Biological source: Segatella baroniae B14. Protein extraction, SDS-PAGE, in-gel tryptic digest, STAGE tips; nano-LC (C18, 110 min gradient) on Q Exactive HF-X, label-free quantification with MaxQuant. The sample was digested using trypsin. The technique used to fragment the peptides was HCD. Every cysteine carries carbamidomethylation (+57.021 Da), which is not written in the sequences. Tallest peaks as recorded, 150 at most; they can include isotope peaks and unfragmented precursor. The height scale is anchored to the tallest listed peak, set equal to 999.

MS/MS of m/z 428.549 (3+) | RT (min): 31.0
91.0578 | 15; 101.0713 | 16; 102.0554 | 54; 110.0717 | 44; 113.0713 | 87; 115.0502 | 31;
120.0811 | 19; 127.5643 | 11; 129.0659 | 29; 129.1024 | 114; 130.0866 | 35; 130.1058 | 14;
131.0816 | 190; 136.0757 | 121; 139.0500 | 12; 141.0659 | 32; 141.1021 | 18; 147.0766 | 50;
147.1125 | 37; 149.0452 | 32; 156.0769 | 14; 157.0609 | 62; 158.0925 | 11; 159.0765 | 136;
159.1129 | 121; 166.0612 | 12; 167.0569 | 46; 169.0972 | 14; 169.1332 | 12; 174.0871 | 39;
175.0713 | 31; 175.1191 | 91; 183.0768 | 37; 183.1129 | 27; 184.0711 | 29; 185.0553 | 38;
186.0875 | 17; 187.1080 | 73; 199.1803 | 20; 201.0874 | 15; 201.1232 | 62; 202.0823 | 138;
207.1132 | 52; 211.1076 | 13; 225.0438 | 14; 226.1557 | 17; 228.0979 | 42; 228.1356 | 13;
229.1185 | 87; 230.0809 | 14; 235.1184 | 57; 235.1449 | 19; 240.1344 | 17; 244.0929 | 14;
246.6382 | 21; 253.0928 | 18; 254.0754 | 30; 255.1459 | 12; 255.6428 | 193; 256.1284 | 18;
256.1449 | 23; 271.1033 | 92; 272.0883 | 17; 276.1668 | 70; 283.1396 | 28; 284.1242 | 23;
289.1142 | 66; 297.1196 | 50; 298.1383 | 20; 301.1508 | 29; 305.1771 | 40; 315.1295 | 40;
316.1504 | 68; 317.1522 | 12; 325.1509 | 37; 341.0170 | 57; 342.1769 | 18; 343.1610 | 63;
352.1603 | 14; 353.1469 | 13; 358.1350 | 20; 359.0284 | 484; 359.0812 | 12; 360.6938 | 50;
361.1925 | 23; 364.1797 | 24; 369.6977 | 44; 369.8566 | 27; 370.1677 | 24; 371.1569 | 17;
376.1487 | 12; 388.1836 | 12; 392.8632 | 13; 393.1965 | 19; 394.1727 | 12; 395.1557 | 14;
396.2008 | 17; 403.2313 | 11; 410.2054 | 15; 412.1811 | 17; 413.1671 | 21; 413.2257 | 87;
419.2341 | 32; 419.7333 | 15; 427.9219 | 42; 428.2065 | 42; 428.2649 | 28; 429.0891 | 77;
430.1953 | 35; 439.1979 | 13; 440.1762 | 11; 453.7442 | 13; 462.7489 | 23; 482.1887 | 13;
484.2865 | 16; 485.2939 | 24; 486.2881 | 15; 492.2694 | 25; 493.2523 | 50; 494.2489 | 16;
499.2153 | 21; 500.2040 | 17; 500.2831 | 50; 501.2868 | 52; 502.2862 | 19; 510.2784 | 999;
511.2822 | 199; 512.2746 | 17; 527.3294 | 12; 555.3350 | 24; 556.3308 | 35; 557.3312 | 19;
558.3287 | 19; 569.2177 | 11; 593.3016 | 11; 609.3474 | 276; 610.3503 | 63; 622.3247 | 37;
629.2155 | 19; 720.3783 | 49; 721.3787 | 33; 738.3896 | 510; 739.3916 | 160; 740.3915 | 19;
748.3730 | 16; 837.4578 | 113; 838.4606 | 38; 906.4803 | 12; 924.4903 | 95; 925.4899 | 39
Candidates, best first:
1. ASSNSVEVPHTR - 99%
Chemical formula: C52H86N18O20 | Monoisotopic mass: 1282.6266 Da | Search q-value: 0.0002 | Protein's organism: Segatella baroniae | Measured neutral mass: 1282.625 Da
Annotation:
mz,ion
102.0554,imm E
110.0717,imm H
131.0816,a2
141.0659,b2-18
147.0766,int. SS-28
157.0609,int. SS-18
158.0925,y1-17
159.0765,b2
159.1129,int. SV-28
169.0972,int. SV-18
174.0871,int. SN-28
175.0713,int. SS
175.1191,y1
184.0711,int. SN-18
187.1080,int. SV
201.1232,int. VE-28
202.0823,int. SN
211.1076,int. VE-18
228.0979,b3-18
229.1185,int. VE
235.1184,int. PH
246.6382,y4-18^2
255.6428,y4^2
256.1449,y4^2 M+1
271.1033,int. SSN-18
276.1668,y2
283.1396,int. NSV-18
289.1142,int. SSN
298.1383,int. SVE-18
301.1508,int. NSV
305.1771,y5^2
316.1504,int. SVE
317.1522,int. SVE M+1
360.6938,y6-18^2
361.1925,y6-18^2 M+1
369.6977,y6^2
376.1487,int. SSNS
388.1836,int. SNSV
396.2008,y3-17
413.2257,y3
419.2341,y7^2
419.7333,y7^2 M+1
430.1953,int. NSVE
453.7442,y8-18^2
462.7489,y8^2
492.2694,y4-18
493.2523,y4-17
510.2784,y4
511.2822,y4 M+1
609.3474,y5
610.3503,y5 M+1
720.3783,y6-18
721.3787,y6-18 M+1
738.3896,y6
739.3916,y6 M+1
740.3915,y6 M+2
837.4578,y7
838.4606,y7 M+1
906.4803,y8-18
924.4903,y8
925.4899,y8 M+1